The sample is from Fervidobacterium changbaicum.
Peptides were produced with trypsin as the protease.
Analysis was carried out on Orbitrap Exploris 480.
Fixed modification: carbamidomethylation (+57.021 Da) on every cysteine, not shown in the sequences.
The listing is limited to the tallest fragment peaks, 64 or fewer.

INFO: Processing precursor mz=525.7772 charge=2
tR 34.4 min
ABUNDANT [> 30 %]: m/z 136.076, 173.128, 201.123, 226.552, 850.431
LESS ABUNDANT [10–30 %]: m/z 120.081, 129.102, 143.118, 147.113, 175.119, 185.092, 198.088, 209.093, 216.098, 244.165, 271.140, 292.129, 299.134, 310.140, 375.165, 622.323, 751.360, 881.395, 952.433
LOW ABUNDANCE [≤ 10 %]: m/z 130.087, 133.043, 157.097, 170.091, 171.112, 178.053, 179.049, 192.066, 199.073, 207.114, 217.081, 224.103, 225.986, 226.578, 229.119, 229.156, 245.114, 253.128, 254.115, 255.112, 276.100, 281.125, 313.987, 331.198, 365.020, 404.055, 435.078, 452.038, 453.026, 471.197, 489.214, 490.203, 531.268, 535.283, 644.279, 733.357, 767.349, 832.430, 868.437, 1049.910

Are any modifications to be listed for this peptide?
Nope.

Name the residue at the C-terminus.
K (lysine).

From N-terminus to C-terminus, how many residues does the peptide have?
10 amino acid residues.

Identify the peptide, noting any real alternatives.
- TVVESGFSPK (almost certain, 99%)

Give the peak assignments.
147.113 y_1 | 244.165 y_2 | 331.198 y_3 | 535.283 y_5 | 622.323 y_6 | 751.360 y_7 | 850.431 y_8 | 201.123 b_2 | 129.102 y_1-18 | 130.087 y_1-17 | 733.357 y_7-18 | 173.128 a_2 | 292.129 int SGF | 120.081 immonium F